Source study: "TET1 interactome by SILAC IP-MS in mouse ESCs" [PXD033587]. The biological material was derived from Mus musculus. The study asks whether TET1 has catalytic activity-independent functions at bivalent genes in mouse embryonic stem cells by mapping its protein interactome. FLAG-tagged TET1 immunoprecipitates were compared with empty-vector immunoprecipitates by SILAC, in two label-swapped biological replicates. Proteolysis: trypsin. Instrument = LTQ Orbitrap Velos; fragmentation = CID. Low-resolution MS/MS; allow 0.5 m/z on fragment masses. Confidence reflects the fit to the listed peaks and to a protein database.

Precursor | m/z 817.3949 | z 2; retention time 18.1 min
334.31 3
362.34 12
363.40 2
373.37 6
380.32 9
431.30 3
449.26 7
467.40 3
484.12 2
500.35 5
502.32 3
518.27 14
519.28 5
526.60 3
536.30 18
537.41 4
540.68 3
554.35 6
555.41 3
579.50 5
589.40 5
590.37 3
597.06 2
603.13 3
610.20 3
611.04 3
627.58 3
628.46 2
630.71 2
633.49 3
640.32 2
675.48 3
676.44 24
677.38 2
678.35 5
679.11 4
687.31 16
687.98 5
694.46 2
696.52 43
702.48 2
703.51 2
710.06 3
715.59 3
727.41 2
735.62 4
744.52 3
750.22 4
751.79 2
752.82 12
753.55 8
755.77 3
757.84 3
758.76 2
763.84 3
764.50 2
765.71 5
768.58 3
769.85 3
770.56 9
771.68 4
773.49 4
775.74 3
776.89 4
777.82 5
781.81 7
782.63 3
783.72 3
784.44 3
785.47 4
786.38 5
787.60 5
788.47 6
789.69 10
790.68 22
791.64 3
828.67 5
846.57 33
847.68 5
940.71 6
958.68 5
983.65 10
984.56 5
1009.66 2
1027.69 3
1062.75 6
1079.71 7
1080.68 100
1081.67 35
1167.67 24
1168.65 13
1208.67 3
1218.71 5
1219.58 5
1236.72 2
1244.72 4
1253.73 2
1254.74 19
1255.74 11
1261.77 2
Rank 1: ELHSSPHGLSSESTR[Label:13C(6)15N(4)] - confident, 99%
Mods: a heavy SILAC label on R15
Chemical formula: C60[13C]6H106N18[15N]4O26
Intensity explained: 61%
Bonds covered: 11 of 14
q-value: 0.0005
Source protein: Potassium channel tetramerisation domain containing 17 (Kctd17, E0CYQ0)
Position in protein: 187-201
Order taken from the database: E1-L2, S13-R15
Matched peaks: y3 = 373.37; y4 = 502.32; y5 = 589.40; y6 = 676.44; y7 = 789.69; y8 = 846.57; y9 = 983.65; y10 = 1080.68; y11 = 1167.67; y12 = 1254.74; y13++ = 696.52; b3 = 380.32; b4 = 467.40; b5 = 554.35; b7 = 788.47; b9 = 958.68; b12 = 1261.77; y12-H2O = 1236.72; b3-H2O = 362.34; b4-H2O = 449.26; b5-H2O = 536.30; b6-H2O = 633.49; b7-H2O = 770.56; b10-H2O = 1027.69; b3-H2O isotope = 363.40; b5-H2O isotope = 537.41; b5 isotope = 555.41; y6 isotope = 677.38; b7-H2O isotope = 771.68; y8 isotope = 847.68; y9 isotope = 984.56; y10 isotope = 1081.67; y11 isotope = 1168.65; y12 isotope = 1255.74